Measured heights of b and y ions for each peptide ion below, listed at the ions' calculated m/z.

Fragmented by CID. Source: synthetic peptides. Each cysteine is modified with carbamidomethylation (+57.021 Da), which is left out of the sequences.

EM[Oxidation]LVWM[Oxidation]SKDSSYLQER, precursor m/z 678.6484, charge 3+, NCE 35
273.16 / 1 <y4(2+)>
277.09 / 1 <b2>
304.16 / 2 <y2>
354.69 / 1 <y5(2+)>
390.17 / 2 <b3>
398.20 / 1 <y6(2+)>
432.22 / 10 <y3>
441.72 / 1 <y7(2+)>
489.24 / 2 <b4>
499.23 / 1 <y8(2+)>
519.24 / 1 <b8(2+)>
545.30 / 16 <y4>
563.28 / 3 <y9(2+)>
576.76 / 1 <b9(2+)>
606.80 / 12 <y10(2+)>
620.27 / 2 <b10(2+)>
708.37 / 12 <y5>
745.32 / 2 <b12(2+)>
773.35 / 100 <y12(2+)>
795.40 / 7 <y6>
801.86 / 1 <b13(2+)>
822.89 / 25 <y13(2+)>
865.89 / 1 <b14(2+)>
879.43 / 23 <y14(2+)>
882.43 / 4 <y7>
909.38 / 1 <b7>
930.41 / 1 <b15(2+)>
952.95 / 1 <y15(2+)>
997.46 / 7 <y8>
1037.48 / 1 <b8>
1125.55 / 1 <y9>
1152.51 / 1 <b9>
1212.59 / 1 <y10>
1239.54 / 1 <b10>
1326.57 / 1 <b11>

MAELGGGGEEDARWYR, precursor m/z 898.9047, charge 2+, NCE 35
332.13 / 8 <b3>
338.18 / 3 <y2>
445.21 / 2 <b4>
502.23 / 3 <b5>
524.26 / 13 <y3>
559.25 / 3 <b6>
591.27 / 6 <y9(2+)>
616.28 / 4 <b7>
619.78 / 5 <y10(2+)>
637.28 / 5 <b13(2+)>
673.30 / 4 <b8>
676.80 / 10 <y12(2+)>
680.36 / 3 <y4>
730.32 / 3 <b14(2+)>
733.34 / 79 <y13(2+)>
751.40 / 100 <y5>
797.87 / 10 <y14(2+)>
802.34 / 6 <b9>
811.85 / 2 <b15(2+)>
833.38 / 8 <y15(2+)>
931.38 / 4 <b10>
995.47 / 10 <y7>
1046.41 / 26 <b11>
1117.45 / 2 <b12>
1124.51 / 1 <y8>
1181.53 / 2 <y9>
1238.55 / 2 <y10>
1273.55 / 8 <b13>
1295.58 / 2 <y11>
1352.60 / 3 <y12>
1459.63 / 3 <b14>
1465.68 / 1 <y13>
1594.72 / 3 <y14>
1622.69 / 15 <b15>
1665.76 / 1 <y15>

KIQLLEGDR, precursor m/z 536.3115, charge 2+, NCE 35
175.12 / 21 <y1>
242.17 / 14 <b4(2+)>
242.19 / 14 <b2>
290.15 / 2 <y2>
295.15 / 1 <y5(2+)>
347.17 / 31 <y3>
363.23 / 1 <b6(2+)>
370.24 / 7 <b3>
415.72 / 2 <y7(2+)>
449.26 / 2 <b8(2+)>
472.26 / 9 <y8(2+)>
476.21 / 36 <y4>
483.33 / 12 <b4>
589.29 / 43 <y5>
596.41 / 15 <b5>
702.38 / 56 <y6>
725.46 / 17 <b6>
782.48 / 1 <b7>
830.44 / 100 <y7>
897.50 / 48 <b8>
943.52 / 68 <y8>

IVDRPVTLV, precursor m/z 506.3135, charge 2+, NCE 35
213.16 / 11 <b2>
231.17 / 16 <y2>
291.17 / 1 <b5(2+)>
328.19 / 3 <b3>
332.22 / 8 <y3>
340.71 / 1 <b6(2+)>
391.23 / 7 <b7(2+)>
400.24 / 1 <y7(2+)>
431.29 / 1 <y4>
447.77 / 100 <b8(2+)>
449.77 / 1 <y8(2+)>
484.29 / 13 <b4>
528.34 / 5 <y5>
581.34 / 1 <b5>
680.41 / 22 <b6>
684.44 / 4 <y6>
781.46 / 39 <b7>
799.47 / 46 <y7>
894.54 / 17 <b8>
898.54 / 3 <y8>

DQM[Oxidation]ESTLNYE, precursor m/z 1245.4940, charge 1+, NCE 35
391.13 / 1 <b3>
425.17 / 1 <y3>
520.17 / 6 <b4>
538.25 / 1 <y4>
607.20 / 5 <b5>
639.30 / 4 <y5>
708.25 / 7 <b6>
726.33 / 4 <y6>
821.33 / 35 <b7>
855.37 / 8 <y7>
935.38 / 26 <b8>
1002.41 / 8 <y8>
1098.44 / 100 <b9>
1130.47 / 4 <y9>

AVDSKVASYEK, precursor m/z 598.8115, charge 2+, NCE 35
171.11 / 2 <b2>
251.14 / 1 <b5(2+)>
276.16 / 7 <y2>
286.14 / 9 <b3>
299.15 / 1 <y5(2+)>
300.67 / 1 <b6(2+)>
373.17 / 10 <b4>
412.73 / 4 <y7(2+)>
439.22 / 11 <y3>
456.25 / 45 <y8(2+)>
461.24 / 1 <b9(2+)>
501.27 / 10 <b5>
513.76 / 100 <y9(2+)>
526.25 / 26 <y4>
563.29 / 16 <y10(2+)>
600.34 / 1 <b6>
671.37 / 11 <b7>
696.36 / 76 <y6>
758.40 / 4 <b8>
824.45 / 17 <y7>
911.48 / 31 <y8>
921.47 / 7 <b9>
1026.51 / 48 <y9>
1050.51 / 15 <b10>
1125.58 / 1 <y10>

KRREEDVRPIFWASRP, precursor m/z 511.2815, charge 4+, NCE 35
143.11 / 1 <b2(2+)>
180.11 / 1 <y3(2+)>
215.62 / 1 <y4(2+)>
221.16 / 4 <b3(2+)>
272.14 / 3 <b6(3+)>
272.17 / 3 <y2>
285.20 / 5 <b2>
285.68 / 5 <b4(2+)>
305.17 / 1 <b7(3+)>
308.66 / 2 <y5(2+)>
350.20 / 12 <b5(2+)>
357.20 / 11 <b8(3+)>
359.20 / 15 <y3>
377.21 / 2 <y9(3+)>
382.20 / 3 <y6(2+)>
389.55 / 2 <b9(3+)>
407.71 / 64 <b6(2+)>
410.24 / 2 <y10(3+)>
427.25 / 6 <b10(3+)>
430.24 / 27 <y4>
438.74 / 11 <y7(2+)>
441.30 / 3 <b3>
448.58 / 5 <y11(3+)>
457.25 / 7 <b7(2+)>
476.27 / 18 <b11(3+)>
487.27 / 85 <y8(2+)>
535.30 / 3 <b8(2+)>
538.30 / 12 <b12(3+)>
561.97 / 28 <b13(3+)>
565.32 / 3 <y9(2+)>
570.35 / 2 <b4>
583.82 / 2 <b9(2+)>
586.64 / 6 <y14(3+)>
590.98 / 10 <b14(3+)>
614.85 / 100 <y10(2+)>
616.32 / 43 <y5>
640.37 / 2 <b10(2+)>
672.36 / 10 <y11(2+)>
699.39 / 3 <b5>
713.90 / 3 <b11(2+)>
736.89 / 8 <y12(2+)>
763.39 / 12 <y6>
801.41 / 5 <y13(2+)>
806.94 / 2 <b12(2+)>
814.42 / 2 <b6>
842.46 / 2 <b13(2+)>
876.47 / 5 <y7>
879.46 / 1 <y14(2+)>
913.48 / 1 <b7>
957.51 / 1 <y15(2+)>
973.53 / 7 <y8>
1069.59 / 1 <b8>
1129.63 / 1 <y9>
1166.64 / 1 <b9>
1228.69 / 1 <y10>